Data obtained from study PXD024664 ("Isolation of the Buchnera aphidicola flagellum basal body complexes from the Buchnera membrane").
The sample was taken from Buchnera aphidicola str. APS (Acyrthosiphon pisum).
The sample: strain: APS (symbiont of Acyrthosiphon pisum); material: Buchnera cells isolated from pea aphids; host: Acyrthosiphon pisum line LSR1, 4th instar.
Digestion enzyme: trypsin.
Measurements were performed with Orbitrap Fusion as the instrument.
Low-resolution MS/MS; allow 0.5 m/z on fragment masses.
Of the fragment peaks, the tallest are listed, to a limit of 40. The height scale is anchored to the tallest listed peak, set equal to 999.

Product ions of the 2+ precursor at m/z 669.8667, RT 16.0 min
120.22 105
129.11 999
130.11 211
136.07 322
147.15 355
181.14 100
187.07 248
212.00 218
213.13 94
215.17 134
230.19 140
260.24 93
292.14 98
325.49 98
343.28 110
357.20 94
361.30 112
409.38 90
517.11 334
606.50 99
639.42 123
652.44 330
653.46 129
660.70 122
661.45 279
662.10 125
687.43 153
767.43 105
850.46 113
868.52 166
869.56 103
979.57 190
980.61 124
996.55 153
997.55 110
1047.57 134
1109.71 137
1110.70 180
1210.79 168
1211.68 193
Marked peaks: 147.15: y1, 260.24: y2, 361.30: y3, 652.44: y5, 767.43: y6, 868.52: y7, 996.55: y8, 1109.71: y9, 1210.79: y10, 230.19: b2, 343.28: b3, 687.43: b6, 850.46: b7, 129.11: y1-H2O, 979.57: y8-NH3, 136.07: imm. Y, 653.46: y5 isotope, 869.56: y7 isotope, 980.61: y8-NH3 isotope, 997.55: y8 isotope
Suggested sequence: KTIQTDYQTIK
How sure: almost certain, 99%
Chemical formula: C59H99N15O20
Calculated mass: 1337.7191 Da
Precursor error: -0.2 ppm
Intensity explained: 57%
Protein match: Trigger factor (tig, P57546)
Observed mass: 1337.719 Da
Order not fixed by the main ion series: none